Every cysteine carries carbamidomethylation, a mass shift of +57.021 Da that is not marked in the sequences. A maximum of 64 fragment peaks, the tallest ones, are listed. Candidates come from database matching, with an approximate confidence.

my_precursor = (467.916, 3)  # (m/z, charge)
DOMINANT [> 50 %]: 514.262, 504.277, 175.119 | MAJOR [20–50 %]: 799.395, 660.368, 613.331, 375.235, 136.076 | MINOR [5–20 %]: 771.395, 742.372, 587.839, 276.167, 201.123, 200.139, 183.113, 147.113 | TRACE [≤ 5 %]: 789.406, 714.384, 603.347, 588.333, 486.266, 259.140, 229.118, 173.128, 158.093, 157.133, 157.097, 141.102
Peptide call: RIQ[Deamidated]N[Deamidated]VEGVEVTR
Certainty: 0.98
Next best: none
Mods: deamidation on Q3 and deamidation on N4; Chemical formula: C58H100N18O22; Calculated mass: 1400.7260 Da; Share of listed intensity explained: 86%; Cleavages seen: 8 of 11; Neutral mass: 1400.726 Da; Order taken from the database: R1-N4
Identified fragments: y1 +R = 175.119, y2 +T = 276.167, y3 +V = 375.235, y4 +E = 504.277, y5 +V = 603.347, y6 +G = 660.368, y7 +E = 789.406, b4 = 514.262, b5 +V = 613.331, b6 +E = 742.372, b7 +G = 799.395, y1-NH3 = 158.093, y2-NH3 = 259.140, y4-H2O = 486.266, y7-H2O = 771.395, int GV = 157.097, int VT-CO = 173.128, int VT-H2O = 183.113, int VT = 201.123, int VE = 229.118

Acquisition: Proteins were proteolysed with trypsin. The measurements were made on Q Exactive.